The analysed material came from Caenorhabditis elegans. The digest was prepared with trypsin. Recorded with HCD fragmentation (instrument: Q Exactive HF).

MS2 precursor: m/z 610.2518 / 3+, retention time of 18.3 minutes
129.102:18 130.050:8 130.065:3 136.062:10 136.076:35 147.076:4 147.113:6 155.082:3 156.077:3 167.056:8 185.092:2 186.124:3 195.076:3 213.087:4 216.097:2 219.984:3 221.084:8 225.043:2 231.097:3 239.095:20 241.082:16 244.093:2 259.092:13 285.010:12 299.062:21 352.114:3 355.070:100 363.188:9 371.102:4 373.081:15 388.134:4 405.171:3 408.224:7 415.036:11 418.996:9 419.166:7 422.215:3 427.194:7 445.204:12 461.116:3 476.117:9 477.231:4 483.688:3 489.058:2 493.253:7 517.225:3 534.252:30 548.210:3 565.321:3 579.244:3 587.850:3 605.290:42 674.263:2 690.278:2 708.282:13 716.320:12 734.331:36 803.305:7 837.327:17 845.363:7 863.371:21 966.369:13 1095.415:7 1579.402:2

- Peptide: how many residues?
  Length: 16 residues.

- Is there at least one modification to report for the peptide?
  No modifications to list.

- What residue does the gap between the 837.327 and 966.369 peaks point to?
  The observed gap, 129.042, agrees with the residue mass of glutamate (E), 129.043.

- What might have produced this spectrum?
  YGKDDEEEEEAGNSEK
P(correct): 0.99
Also possible: n/a

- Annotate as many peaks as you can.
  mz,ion
129.102,y1-H2O
136.076,immonium Y
147.113,y1
186.124,GK internal
231.097,EE-CO internal
241.082,EE-H2O internal
259.092,EE internal
363.188,y3
388.134,EEE internal
419.166,b7(2+)
477.231,y4
483.688,b8(2+)
517.225,y5-NH3
534.252,y5
548.210,b9(2+)
579.244,b5
605.290,y6
674.263,y12-H2O(2+)
690.278,b6-H2O
708.282,b6
716.320,y7-H2O
734.331,y7
837.327,b7
845.363,y8-H2O
863.371,y8
966.369,b8
1095.415,b9

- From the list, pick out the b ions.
  b5, b6, b7, b8 and b9.